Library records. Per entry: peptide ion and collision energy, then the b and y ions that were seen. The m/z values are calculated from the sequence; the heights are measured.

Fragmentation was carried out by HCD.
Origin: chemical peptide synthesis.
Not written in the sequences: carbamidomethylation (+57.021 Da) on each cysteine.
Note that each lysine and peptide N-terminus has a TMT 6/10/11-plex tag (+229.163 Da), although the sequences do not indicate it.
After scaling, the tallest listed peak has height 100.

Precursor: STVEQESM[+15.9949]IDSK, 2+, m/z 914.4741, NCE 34
- (317.202, 17) b1
- (376.276, 16) y1
- (418.250, 22) b2
- (463.308, 100) y2
- (517.318, 22) b3
- (578.335, 17) y3
- (646.361, 28) b4
- (691.419, 8) y4
- (774.419, 18) b5
- (838.454, 2) y5
- (903.462, 19) b6
- (925.486, 5) y6
- (990.494, 13) b7
- (1054.529, 2) y7
- (1137.530, 2) b8
- (1182.587, 2) y8
- (1250.614, 1) b9
- (1311.630, 2) y9
- (1365.641, 5) b10

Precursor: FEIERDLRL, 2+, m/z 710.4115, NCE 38
- (132.102, 2) y1
- (288.203, 57) y2
- (336.711, 1) y5^2+
- (377.239, 11) b1
- (401.287, 100) y3
- (452.758, 2) b5^2+
- (457.775, 3) y7^2+
- (506.281, 16) b2
- (510.272, 10) b6^2+
- (516.314, 8) y4
- (566.814, 3) b7^2+
- (619.365, 8) b3
- (644.864, 47) b8^2+
- (672.415, 7) y5
- (748.408, 13) b4
- (801.458, 2) y6
- (904.509, 5) b5
- (914.542, 3) y7
- (1019.536, 54) b6

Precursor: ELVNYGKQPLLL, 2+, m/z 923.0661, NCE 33
- (245.186, 4) y2
- (359.213, 25) b1
- (455.323, 11) y4
- (472.297, 27) b2
- (571.365, 25) b3
- (583.381, 2) y5
- (631.879, 22) b7^2+
- (685.408, 16) b4
- (695.908, 100) b8^2+
- (744.435, 12) b9^2+
- (800.977, 93) b10^2+
- (848.472, 12) b5
- (857.519, 81) b11^2+
- (905.493, 5) b6
- (940.639, 3) y6
- (997.661, 11) y7
- (1160.724, 6) y8
- (1262.751, 5) b7
- (1274.767, 10) y9
- (1373.835, 5) y10
- (1390.809, 8) b8
- (1486.919, 3) y11

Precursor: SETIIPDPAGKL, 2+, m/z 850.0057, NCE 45
- (317.202, 19) b1
- (446.245, 55) b2
- (489.360, 6) y2
- (546.381, 15) y3
- (547.292, 100) b3
- (617.418, 8) y4
- (660.377, 39) b4
- (714.471, 52) y5
- (773.461, 9) b5
- (829.498, 2) y6
- (926.551, 6) y7
- (985.540, 2) b7

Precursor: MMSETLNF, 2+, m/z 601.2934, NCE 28
- (166.086, 19) y1
- (280.129, 45) y2
- (361.211, 6) b1
- (393.213, 3) y3
- (492.251, 10) b2
- (579.283, 9) b3
- (708.326, 49) b4
- (710.336, 6) y6
- (809.373, 100) b5
- (922.458, 52) b6
- (1036.500, 13) b7

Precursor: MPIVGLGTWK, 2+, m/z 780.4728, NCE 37
- (361.211, 100) b1
- (376.276, 34) y1
- (458.263, 11) b2
- (495.303, 2) y7^2+
- (562.355, 25) y2
- (571.348, 24) b3
- (600.371, 4) y9^2+
- (663.403, 14) y3
- (670.416, 18) b4
- (720.424, 39) y4
- (727.437, 14) b5
- (833.508, 11) y5
- (840.521, 8) b6
- (890.530, 50) y6
- (897.543, 7) b7
- (989.598, 31) y7
- (998.591, 7) b8
- (1102.682, 6) y8
- (1184.670, 3) b9
- (1199.735, 76) y9

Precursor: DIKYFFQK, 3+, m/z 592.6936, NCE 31
- (345.197, 54) b1
- (376.276, 38) y1
- (408.273, 38) b3^2+
- (458.281, 15) b2
- (489.805, 62) b4^2+
- (504.334, 46) y2
- (563.339, 100) b5^2+
- (636.873, 54) b6^2+
- (651.403, 62) y3
- (659.900, 23) y6^2+
- (700.903, 38) b7^2+
- (716.442, 77) y7^2+
- (798.471, 31) y4
- (961.534, 23) y5

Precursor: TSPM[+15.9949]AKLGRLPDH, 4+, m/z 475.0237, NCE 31
- (156.077, 51) y1
- (271.104, 2) y2
- (331.218, 2) b1
- (368.156, 4) y3
- (404.227, 1) y7^2+
- (412.586, 2) y9^3+
- (418.250, 18) b2
- (472.951, 9) b9^3+
- (481.241, 3) y4
- (493.948, 4) y11^3+
- (510.646, 2) b10^3+
- (522.959, 1) y12^3+
- (542.997, 1) b11^3+
- (545.820, 7) b6^2+
- (581.339, 100) b12^3+
- (582.856, 7) y8^2+
- (618.375, 13) y9^2+
- (630.873, 1) b8^2+
- (662.338, 2) b4
- (691.892, 1) y10^2+
- (694.363, 5) y6
- (740.419, 1) y11^2+
- (807.447, 4) y7

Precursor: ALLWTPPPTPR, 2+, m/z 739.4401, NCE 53
- (175.119, 16) y1
- (272.172, 19) y2
- (301.207, 100) b1
- (414.291, 56) b2
- (470.272, 3) y4
- (527.375, 25) b3
- (567.325, 4) y5
- (664.378, 4) y6
- (713.455, 4) b4
- (814.502, 1) b5

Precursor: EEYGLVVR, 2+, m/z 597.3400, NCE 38
- (175.119, 94) y1
- (274.187, 9) y2
- (359.213, 26) b1
- (373.256, 5) y3
- (486.340, 3) y4
- (488.255, 29) b2
- (543.361, 9) y5
- (651.319, 8) b3
- (706.425, 30) y6
- (708.340, 68) b4
- (821.424, 100) b5
- (835.467, 25) y7
- (920.493, 56) b6
- (1019.561, 20) b7

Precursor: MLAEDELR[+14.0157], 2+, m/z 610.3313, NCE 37
- (189.135, 85) y1
- (302.219, 100) y2
- (361.211, 49) b1
- (431.261, 63) y3
- (474.295, 31) b2
- (545.332, 25) b3
- (674.374, 21) b4
- (746.368, 17) y6
- (789.401, 82) b5
- (859.452, 25) y7
- (918.444, 64) b6
- (1031.528, 9) b7

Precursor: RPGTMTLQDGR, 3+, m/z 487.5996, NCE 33
- (175.119, 6) y1
- (193.639, 3) b1^2+
- (232.140, 100) y2
- (270.676, 1) b3^2+
- (294.659, 1) y5^2+
- (321.200, 2) b4^2+
- (347.167, 5) y3
- (386.271, 3) b1
- (386.720, 3) b5^2+
- (437.244, 11) b6^2+
- (475.226, 13) y4
- (493.786, 12) b7^2+
- (557.816, 13) b8^2+
- (588.310, 10) y5
- (615.329, 94) b9^2+
- (643.840, 6) b10^2+
- (689.358, 9) y6
- (820.398, 3) y7
- (873.481, 2) b6
- (986.565, 1) b7
- (1075.520, 2) y10